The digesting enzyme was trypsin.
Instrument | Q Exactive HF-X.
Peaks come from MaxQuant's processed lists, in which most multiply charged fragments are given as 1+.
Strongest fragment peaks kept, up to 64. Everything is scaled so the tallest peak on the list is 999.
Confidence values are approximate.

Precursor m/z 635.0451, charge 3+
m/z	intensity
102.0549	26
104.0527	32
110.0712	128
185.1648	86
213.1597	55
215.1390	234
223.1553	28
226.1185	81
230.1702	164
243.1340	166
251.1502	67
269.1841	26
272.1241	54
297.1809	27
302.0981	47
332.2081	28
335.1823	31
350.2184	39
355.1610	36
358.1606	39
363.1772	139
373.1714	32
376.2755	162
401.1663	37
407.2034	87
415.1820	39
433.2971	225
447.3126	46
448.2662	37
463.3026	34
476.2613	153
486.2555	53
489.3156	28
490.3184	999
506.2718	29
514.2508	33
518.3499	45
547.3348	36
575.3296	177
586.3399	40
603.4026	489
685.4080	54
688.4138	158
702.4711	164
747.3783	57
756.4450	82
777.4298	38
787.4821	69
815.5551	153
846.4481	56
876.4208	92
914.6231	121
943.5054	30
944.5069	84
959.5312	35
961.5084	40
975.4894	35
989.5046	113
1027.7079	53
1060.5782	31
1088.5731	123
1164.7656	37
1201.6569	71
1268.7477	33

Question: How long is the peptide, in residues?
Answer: Its length is 16 residues.

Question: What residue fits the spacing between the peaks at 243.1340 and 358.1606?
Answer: It works out to 115.0266, which fits aspartate (D) (residue mass 115.0269).

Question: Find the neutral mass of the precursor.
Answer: Take the m/z, subtract 1.00728, multiply what remains by 3, and you get 1902.113 Da.

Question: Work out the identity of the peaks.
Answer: [(376.2755, "y1 +K[TMT6plex]"), (433.2971, "y2 +G"), (490.3184, "y3 +G"), (603.4026, "y4 +L"), (702.4711, "y5 +V"), (815.5551, "y6 +L"), (914.6231, "y7 +V"), (1027.7079, "y8 +L"), (1164.7656, "y9 +H"), (243.1340, "b2 +IE"), (358.1606, "b3 +D"), (415.1820, "b4 +G"), (514.2508, "b5 +V"), (876.4208, "b8 +PQH"), (989.5046, "b9 +L"), (1088.5731, "b10 +V"), (1201.6569, "b11 +L"), (486.2555, "b9-H2O++"), (215.1390, "a2"), (961.5084, "a9"), (1060.5782, "a10"), (185.1648, "int(LV-CO)"), (213.1597, "int(LV)"), (223.1553, "int(HL-CO)"), (226.1185, "int(PQ)"), (251.1502, "int(HL)"), (272.1241, "int(DGV)"), (302.0981, "int(EDG)"), (350.2184, "int(HLV)"), (363.1772, "int(PQH)"), (401.1663, "int(EDGV)"), (463.3026, "int(HLVL)"), (476.2613, "int(PQHL)"), (575.3296, "int(PQHLV)"), (688.4138, "int(PQHLVL)"), (102.0549, "imm E"), (110.0712, "imm H"), (230.1702, "intact tag")]

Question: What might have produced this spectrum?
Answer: IEDGVPQHLVLVLGGK[TMT6plex] 99%

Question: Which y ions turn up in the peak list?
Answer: y1, y2, y3, y4, y5, y6, y7, y8 and y9.